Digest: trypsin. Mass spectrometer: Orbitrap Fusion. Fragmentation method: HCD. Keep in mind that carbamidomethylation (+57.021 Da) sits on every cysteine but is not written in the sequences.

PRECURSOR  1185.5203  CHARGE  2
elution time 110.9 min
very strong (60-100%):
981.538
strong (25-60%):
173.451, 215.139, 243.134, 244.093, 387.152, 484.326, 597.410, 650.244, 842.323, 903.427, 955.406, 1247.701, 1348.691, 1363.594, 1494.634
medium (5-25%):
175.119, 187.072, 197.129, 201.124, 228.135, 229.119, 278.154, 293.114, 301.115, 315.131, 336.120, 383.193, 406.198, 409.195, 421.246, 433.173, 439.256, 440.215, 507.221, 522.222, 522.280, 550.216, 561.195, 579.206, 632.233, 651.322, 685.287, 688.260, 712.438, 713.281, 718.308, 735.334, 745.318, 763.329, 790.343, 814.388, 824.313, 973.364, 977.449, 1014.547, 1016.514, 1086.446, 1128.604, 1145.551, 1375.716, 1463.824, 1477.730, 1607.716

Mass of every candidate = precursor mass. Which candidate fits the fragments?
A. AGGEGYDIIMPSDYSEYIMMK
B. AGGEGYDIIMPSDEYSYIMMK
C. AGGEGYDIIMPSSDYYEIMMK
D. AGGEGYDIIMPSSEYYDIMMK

C, AGGEGYDIIMPSSDYYEIMMK. How many b and y ions match? 10 for A, 9 for B, 12 for C and 9 for D.

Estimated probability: 0.99
Fragment assignments:
244.093 → int GGE
278.154 → y2
301.115 → int GGEG
315.131 → b4
336.120 → int GYD
387.152 → int PSSD
406.198 → int YEI
409.195 → y3
522.280 → y4
550.216 → int PSSDY
632.233 → b7-H2O
650.244 → b7
651.322 → y5
713.281 → int PSSDYY
735.334 → a8
745.318 → b8-H2O
763.329 → b8
814.388 → y6
977.449 → y7
1363.594 → y11
1494.634 → y12
1607.716 → y13